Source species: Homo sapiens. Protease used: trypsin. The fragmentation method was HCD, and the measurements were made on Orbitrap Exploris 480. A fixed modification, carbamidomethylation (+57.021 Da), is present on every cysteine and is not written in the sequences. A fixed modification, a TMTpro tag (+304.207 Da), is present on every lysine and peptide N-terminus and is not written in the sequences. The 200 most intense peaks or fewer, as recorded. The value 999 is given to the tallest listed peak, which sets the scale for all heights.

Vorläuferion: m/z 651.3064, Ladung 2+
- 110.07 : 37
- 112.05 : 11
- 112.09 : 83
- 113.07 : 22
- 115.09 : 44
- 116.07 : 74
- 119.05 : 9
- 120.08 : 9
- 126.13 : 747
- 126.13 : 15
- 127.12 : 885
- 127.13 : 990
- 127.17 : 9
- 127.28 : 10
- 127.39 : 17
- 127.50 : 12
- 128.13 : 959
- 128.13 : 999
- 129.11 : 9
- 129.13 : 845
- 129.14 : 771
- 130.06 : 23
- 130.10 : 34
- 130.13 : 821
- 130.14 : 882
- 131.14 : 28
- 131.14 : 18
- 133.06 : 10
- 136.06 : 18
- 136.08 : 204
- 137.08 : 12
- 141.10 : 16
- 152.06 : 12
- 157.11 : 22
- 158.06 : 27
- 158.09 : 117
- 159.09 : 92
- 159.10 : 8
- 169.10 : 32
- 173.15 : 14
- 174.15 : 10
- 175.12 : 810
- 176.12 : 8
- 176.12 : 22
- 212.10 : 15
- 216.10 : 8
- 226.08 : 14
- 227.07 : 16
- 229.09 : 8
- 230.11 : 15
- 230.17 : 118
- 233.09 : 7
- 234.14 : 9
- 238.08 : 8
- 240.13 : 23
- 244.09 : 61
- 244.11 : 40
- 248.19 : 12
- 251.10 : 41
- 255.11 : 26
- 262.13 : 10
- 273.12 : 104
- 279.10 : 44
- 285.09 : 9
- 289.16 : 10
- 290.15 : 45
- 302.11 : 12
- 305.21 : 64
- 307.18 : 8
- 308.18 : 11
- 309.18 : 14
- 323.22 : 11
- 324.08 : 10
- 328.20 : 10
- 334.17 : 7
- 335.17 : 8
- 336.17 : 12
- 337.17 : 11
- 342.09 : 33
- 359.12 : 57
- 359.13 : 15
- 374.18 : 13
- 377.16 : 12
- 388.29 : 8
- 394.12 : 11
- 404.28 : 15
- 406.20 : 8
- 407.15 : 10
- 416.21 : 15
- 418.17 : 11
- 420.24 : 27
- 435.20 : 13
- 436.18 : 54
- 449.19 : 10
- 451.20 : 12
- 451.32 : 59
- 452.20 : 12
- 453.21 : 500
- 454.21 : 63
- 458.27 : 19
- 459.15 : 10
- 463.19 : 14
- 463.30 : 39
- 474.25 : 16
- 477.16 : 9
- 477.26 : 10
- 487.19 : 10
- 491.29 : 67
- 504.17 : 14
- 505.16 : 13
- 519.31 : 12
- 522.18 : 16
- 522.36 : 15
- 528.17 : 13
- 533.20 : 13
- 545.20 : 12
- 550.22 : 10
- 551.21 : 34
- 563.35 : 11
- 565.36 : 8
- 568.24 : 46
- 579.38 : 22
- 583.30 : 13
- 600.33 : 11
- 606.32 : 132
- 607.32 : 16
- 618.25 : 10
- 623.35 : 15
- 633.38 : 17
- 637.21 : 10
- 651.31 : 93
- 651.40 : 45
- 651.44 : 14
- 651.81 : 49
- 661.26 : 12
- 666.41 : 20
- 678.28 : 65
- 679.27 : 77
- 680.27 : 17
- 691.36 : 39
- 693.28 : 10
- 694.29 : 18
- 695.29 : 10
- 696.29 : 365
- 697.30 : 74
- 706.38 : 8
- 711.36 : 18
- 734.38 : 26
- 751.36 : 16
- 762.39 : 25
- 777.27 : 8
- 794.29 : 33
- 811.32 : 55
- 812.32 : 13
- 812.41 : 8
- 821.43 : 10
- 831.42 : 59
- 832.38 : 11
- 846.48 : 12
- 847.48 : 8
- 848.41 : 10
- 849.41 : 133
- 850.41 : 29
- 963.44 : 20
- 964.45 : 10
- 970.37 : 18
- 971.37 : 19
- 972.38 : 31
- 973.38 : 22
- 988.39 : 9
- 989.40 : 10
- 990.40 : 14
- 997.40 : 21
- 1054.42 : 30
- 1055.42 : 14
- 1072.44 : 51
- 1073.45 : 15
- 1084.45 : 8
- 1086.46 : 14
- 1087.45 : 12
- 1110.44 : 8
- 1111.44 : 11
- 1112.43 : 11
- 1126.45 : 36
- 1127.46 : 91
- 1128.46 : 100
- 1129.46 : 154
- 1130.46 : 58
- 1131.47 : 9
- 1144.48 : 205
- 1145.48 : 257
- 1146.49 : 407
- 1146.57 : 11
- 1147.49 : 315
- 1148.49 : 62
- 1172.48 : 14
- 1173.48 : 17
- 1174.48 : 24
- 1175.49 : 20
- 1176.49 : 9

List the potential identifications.
  WDQDYDR [confident, 99%]

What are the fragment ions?
imm. R-NH3 = 112.09 | tag reporter = 126.13 | tag reporter = 126.13 | tag reporter = 127.12 | tag reporter = 127.13 | tag reporter = 128.13 | tag reporter = 128.13 | imm. R = 129.11 | tag reporter = 129.13 | tag reporter = 129.14 | tag reporter = 130.13 | tag reporter = 130.14 | tag reporter = 131.14 | tag reporter = 131.14 | imm. Y = 136.08 | imm. Y isotope = 137.08 | y1-H2O = 157.11 | y1-NH3 = 158.09 | imm. W = 159.09 | y1 = 175.12 | y1 isotope = 176.12 | int DQ-CO = 216.10 | int DQ = 244.09 | int DY-CO = 251.10 | y2-NH3 = 273.12 | int DY = 279.10 | y2 = 290.15 | cleaved tag = 305.21 | int DQD = 359.12 | int DYD = 394.12 | int QDY = 407.15 | y3-H2O = 435.20 | y3-NH3 = 436.18 | y3 = 453.21 | y3 isotope = 454.21 | a1 = 463.30 | b1 = 491.29 | int DQDY = 522.18 | y4-H2O = 550.22 | y4-NH3 = 551.21 | y4 = 568.24 | b2 = 606.32 | b2 isotope = 607.32 | prec++ = 651.31 | prec++ isotope = 651.81 | y5-H2O = 678.28 | y5-NH3 = 679.27 | y5-NH3 isotope = 680.27 | y5 = 696.29 | y5 isotope = 697.30 | a3 = 706.38 | b3 = 734.38 | y6-NH3 = 794.29 | y6 = 811.32 | y6 isotope = 812.32 | b4-NH3 = 832.38 | b4 = 849.41 | b4 isotope = 850.41